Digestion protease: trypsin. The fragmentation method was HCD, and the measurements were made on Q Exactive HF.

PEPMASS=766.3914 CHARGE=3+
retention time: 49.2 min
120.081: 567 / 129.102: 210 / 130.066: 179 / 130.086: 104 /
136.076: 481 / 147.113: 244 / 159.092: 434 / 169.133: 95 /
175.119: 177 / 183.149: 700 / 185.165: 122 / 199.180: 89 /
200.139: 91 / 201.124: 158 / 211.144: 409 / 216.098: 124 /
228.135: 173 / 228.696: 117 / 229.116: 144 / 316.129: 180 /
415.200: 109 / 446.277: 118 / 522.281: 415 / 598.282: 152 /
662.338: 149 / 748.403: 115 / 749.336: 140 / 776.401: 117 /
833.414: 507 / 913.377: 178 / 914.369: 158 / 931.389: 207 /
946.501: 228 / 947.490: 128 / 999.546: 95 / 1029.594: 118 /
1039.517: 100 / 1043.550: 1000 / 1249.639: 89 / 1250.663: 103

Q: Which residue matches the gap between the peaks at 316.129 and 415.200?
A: Observed difference: 99.071. Matching residue: valine (V). Residue mass: 99.068.

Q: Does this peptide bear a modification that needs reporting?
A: No, nothing to report.

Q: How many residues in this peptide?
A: It has 19 residues.

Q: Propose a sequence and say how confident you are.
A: WEVWDNTPLLPLGNTDWLK (0.99)

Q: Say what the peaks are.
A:
ion	m/z
y1	147.113
y3	446.277
y6	776.401
y7	833.414
y8	946.501
y9	1043.550
y9(2+)	522.281
b2	316.129
b3	415.200
b7	931.389
y1-H2O	129.102
y1-NH3	130.086
b7-H2O	913.377
b7-NH3	914.369
internal PL-CO	183.149
internal EV-CO	201.124
internal PL	211.144
internal NT	216.098
internal EV	229.116
internal PLGNTD	598.282
imm. W	159.092

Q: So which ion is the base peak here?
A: m/z 1043.550 is identified as y9, representing the last 9 residues (PLGNTDWLK), charge 1+.

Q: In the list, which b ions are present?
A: b2, b3 and b7.